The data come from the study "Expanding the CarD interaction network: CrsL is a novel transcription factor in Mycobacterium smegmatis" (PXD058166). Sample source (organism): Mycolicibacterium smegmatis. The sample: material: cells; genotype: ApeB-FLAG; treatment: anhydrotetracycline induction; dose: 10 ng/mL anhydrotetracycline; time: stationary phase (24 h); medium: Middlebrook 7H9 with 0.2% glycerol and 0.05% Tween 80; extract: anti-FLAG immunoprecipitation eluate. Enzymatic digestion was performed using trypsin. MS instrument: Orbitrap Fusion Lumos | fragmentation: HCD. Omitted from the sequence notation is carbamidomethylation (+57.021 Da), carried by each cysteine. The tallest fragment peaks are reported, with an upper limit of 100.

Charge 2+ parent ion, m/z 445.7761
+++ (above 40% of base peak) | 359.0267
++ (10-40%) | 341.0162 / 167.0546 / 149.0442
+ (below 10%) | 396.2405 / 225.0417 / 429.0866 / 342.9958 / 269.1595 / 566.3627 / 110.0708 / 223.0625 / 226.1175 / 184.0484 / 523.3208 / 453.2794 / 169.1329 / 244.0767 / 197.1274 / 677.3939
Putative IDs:
- VPQLAIHL | 90%
Modifications: none
Calculated mass: 889.5385 Da
Explained intensity: 12%
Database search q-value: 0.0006
Identified fragments: imm H at 110.0708; a2 at 169.1329; b2 at 197.1274; y2 at 269.1595; y7++ at 396.2405; y4 at 453.2794; y5 at 566.3627; y6-NH3 at 677.3939